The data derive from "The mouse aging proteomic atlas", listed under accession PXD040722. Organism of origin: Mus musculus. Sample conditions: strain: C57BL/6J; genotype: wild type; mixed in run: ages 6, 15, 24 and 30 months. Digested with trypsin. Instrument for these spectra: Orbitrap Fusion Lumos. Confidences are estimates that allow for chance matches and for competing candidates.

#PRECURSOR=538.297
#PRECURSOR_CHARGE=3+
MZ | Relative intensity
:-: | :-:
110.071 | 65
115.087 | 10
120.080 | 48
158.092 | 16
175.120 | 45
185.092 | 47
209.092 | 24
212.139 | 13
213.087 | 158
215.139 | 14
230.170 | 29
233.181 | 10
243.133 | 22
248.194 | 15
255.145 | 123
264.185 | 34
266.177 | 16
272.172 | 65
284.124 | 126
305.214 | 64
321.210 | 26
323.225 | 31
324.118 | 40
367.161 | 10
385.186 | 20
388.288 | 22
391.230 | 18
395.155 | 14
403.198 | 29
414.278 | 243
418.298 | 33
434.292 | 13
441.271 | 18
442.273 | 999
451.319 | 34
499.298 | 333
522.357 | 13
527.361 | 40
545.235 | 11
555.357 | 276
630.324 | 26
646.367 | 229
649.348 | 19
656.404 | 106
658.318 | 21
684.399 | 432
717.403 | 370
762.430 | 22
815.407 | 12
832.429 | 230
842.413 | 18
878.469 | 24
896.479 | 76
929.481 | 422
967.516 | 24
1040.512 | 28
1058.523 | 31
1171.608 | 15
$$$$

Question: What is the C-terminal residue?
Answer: The residue is arginine (R).

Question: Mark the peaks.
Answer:
110.071	imm H
120.080	imm F
158.092	y1-NH3
175.120	y1
185.092	internal PD-CO
213.087	internal PD
215.139	internal LE-CO
243.133	internal LE
255.145	y2-NH3
272.172	y2
284.124	internal PDA
305.214	cleaved tag
391.230	b4²⁺
414.278	a1
442.273	b1
499.298	y5
527.361	a2
545.235	internal PDAFGG
555.357	b2
646.367	y6
656.404	a3
684.399	b3
717.403	y7
815.407	y8-NH3
832.429	y8
878.469	b5-H2O
896.479	b5
929.481	y9
967.516	b6
1040.512	y10-H2O
1058.523	y10
1171.608	b8

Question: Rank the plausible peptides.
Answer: (tmtpro)-HLEPDAFGGLPR
How sure: high
Competing matches: none in contention

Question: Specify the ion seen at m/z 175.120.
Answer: The ion at m/z 175.120 is y1, corresponding to the last residue (R), charge 1+.

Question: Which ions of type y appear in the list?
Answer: y1, y2, y5, y6, y7, y8, y9 and y10.

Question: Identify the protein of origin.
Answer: Carboxypeptidase N subunit 2 (Cpn2, Q9DBB9), residues 87 to 98.

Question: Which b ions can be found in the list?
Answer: b1, b2, b3, b4, b5, b6 and b8.